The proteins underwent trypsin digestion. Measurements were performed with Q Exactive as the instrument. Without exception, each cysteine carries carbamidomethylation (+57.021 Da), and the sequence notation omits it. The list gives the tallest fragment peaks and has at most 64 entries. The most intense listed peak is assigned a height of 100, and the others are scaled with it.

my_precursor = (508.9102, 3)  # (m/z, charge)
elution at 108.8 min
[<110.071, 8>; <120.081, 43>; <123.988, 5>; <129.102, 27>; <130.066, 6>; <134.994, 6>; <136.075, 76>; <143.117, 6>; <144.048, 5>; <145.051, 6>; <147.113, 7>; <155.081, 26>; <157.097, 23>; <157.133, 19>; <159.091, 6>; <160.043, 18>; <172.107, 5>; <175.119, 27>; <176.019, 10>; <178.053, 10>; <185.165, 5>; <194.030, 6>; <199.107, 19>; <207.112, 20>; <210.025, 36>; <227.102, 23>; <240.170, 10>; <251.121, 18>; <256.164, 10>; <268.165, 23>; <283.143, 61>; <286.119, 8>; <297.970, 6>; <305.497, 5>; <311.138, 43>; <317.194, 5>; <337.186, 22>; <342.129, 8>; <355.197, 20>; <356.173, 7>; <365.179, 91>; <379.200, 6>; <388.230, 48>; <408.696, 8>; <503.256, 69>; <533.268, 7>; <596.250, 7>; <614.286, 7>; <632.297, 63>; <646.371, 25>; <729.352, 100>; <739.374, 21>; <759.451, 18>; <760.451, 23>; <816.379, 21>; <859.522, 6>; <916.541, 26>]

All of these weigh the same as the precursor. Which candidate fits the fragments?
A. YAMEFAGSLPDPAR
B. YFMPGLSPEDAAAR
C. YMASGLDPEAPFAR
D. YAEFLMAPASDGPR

Answer: B
Matched b and y ions by option: 2 for A, 11 for B, 1 for C and 1 for D.

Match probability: 0.99
Identified fragments:
- immonium F, 120.08
- immonium Y, 136.08
- int PG, 155.08
- y1, 175.12
- int PE-28, 199.11
- int PE, 227.10
- int PGL, 268.17
- a2, 283.14
- int MPG, 286.12
- b2, 311.14
- y3, 317.19
- int PED, 342.13
- int PGLS, 355.20
- y7-18^2, 356.17
- y7^2, 365.18
- y4, 388.23
- y8^2, 408.70
- y5, 503.26
- y11-18^2, 533.27
- b5, 596.25
- y6-18, 614.29
- y6, 632.30
- y7, 729.35
- y8, 816.38